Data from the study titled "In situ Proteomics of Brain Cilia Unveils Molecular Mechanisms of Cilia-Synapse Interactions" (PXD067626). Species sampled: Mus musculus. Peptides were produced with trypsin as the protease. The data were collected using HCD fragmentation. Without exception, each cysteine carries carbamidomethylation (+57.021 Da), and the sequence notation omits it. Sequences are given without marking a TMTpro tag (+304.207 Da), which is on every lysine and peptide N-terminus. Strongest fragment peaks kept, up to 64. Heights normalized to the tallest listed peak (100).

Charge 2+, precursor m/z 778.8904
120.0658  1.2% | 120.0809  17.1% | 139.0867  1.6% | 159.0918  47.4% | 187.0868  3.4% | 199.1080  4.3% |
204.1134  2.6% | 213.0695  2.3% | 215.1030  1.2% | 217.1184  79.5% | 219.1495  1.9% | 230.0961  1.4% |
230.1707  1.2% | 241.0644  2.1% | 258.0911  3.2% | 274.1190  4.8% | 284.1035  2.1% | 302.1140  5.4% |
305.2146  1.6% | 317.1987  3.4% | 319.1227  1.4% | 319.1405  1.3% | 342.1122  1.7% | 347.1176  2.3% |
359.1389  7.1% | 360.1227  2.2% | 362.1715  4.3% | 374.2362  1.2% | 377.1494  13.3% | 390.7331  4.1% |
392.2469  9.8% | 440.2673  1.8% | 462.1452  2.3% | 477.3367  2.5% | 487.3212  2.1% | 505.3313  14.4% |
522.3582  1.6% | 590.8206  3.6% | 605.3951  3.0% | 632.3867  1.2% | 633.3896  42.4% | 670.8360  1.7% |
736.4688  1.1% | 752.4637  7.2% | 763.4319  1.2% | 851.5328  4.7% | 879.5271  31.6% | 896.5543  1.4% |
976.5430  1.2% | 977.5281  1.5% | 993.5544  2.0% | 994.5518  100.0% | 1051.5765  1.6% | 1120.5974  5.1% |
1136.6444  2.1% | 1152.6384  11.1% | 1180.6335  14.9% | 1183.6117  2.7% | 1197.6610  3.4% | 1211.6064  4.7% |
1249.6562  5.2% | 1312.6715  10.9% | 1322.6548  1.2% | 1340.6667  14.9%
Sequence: SIQFVDWCPT
Chance of being right: 99%
Monoisotopic mass: 1555.7666 Da | Error: -0.2 ppm | Share of listed intensity explained: 86% | Bond coverage: 8 of 9 | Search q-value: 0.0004 | Measured neutral mass: 1555.766 Da | Termini: one end was not made by the enzyme | Residues whose order the peaks leave open: F4-V5
Peak annotations: b6 at 994.55 | y2 at 217.12 | immonium W at 159.09 | b3 at 633.39 | b5 at 879.53 | immonium F at 120.08 | b7 at 1180.63 | b8 at 1340.67 | b2 at 505.33 | y3 at 377.15 | a7 at 1152.64 | a8 at 1312.67 | b1 at 392.25 | y3-H2O at 359.14 | int DW at 302.11 | int DW-CO at 274.12 | a5 at 851.53 | y2-H2O at 199.11 | int FVD at 362.17 | int CP at 258.09 | a3 at 605.40 | a2 at 477.34 | int DWC at 462.15 | int WC at 347.12 | b2-H2O at 487.32 | tag ion at 305.21 | b6-NH3 at 977.53 | int WC-CO at 319.12 | int CP-CO at 230.10 | b8-H2O at 1322.65 | b6-H2O at 976.54 | y1 at 120.07 | b4-NH3 at 763.43 | int VD at 215.10